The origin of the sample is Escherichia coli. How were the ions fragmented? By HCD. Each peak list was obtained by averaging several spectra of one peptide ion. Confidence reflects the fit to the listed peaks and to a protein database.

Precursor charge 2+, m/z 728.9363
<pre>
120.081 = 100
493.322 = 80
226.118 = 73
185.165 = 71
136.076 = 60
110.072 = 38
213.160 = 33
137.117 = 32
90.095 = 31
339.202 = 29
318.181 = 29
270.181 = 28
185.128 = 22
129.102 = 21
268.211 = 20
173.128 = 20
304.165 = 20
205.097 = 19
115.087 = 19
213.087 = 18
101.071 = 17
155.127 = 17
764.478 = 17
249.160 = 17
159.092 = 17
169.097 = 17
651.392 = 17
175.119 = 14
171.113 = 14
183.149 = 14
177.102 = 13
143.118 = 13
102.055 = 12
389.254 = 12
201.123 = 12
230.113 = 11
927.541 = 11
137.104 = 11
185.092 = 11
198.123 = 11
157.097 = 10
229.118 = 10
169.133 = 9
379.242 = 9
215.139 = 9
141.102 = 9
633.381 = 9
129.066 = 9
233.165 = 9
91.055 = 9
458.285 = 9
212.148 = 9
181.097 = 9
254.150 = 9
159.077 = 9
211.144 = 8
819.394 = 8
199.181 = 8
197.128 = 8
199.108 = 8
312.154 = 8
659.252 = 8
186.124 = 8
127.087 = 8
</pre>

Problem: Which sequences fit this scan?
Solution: IVGFLYLGTPQLK(+8)
Conf.: confident
Runners-up: nothing close

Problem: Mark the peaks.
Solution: Q immonium 101.07 | F immonium 120.08 | Y immonium 136.08 | y1-H2O 137.12 | y1 155.13 | a2 185.17 | b2 213.16 | y2 268.21 | b3 270.18 | internal VGF 304.17 | internal GFL 318.18 | internal PQL 339.20 | y3-NH3 379.24 | y4 493.32 | y6-H2O 633.38 | y6 651.39 | y7 764.48 | y8 927.54